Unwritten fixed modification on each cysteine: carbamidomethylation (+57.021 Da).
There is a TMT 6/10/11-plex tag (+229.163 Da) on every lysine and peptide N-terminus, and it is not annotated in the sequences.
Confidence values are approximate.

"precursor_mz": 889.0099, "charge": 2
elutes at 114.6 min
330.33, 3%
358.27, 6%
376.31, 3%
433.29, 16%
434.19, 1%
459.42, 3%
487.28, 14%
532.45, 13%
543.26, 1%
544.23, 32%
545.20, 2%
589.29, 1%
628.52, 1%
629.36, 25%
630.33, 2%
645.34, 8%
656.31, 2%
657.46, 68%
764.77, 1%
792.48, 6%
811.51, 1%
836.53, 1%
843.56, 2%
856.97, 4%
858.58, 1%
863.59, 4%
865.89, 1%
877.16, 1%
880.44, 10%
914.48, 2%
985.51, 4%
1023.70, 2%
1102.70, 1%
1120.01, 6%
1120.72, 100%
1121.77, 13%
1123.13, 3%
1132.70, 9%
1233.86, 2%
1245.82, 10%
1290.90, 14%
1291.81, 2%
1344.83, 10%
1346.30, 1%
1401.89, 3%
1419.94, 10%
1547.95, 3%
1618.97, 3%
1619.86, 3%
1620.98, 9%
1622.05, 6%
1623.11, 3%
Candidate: QEGIPCAFIVGK 0.99
Modified residues: only the fixed ones
Theoretical neutral mass: 1776.0010 Da
Mass error: +2.4 ppm
Backbone bonds with an ion: 10 of 11
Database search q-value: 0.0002
Observed mass: 1776.005 Da
Assigned peaks:
330.33, 3% "a1"
358.27, 6% "none"
376.31, 3% "y1"
433.29, 16% "y2"
434.19, 1% "y2 isotope"
459.42, 3% "a2"
487.28, 14% "b2"
532.45, 13% "y3"
543.26, 1% "none"
544.23, 32% "b3"
545.20, 2% "b3 isotope"
589.29, 1% "none"
628.52, 1% "none"
629.36, 25% "a4"
630.33, 2% "none"
645.34, 8% "y4"
656.31, 2% "none"
657.46, 68% "b4"
764.77, 1% "none"
792.48, 6% "y5"
811.51, 1% "none"
836.53, 1% "none"
843.56, 2% "none"
856.97, 4% "none"
858.58, 1% "none"
863.59, 4% "y6"
865.89, 1% "none"
877.16, 1% "none"
880.44, 10% "none"
914.48, 2% "b6"
985.51, 4% "b7"
1023.70, 2% "none"
1102.70, 1% "none"
1120.01, 6% "none"
1120.72, 100% "y8"
1121.77, 13% "y8 isotope"
1123.13, 3% "none"
1132.70, 9% "b8"
1233.86, 2% "y9"
1245.82, 10% "b9"
1290.90, 14% "y10"
1291.81, 2% "y10 isotope"
1344.83, 10% "b10"
1346.30, 1% "none"
1401.89, 3% "none"
1419.94, 10% "y11"
1547.95, 3% "none"
1618.97, 3% "none"
1619.86, 3% "none"
1620.98, 9% "none"
1622.05, 6% "none"
1623.11, 3% "none"

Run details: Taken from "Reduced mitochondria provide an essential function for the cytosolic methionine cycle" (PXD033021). The material is from Paratrimastix pyriformis. Digestion protease: trypsin. Acquisition: CID on Orbitrap Fusion. Fragment tolerance: 0.5 m/z.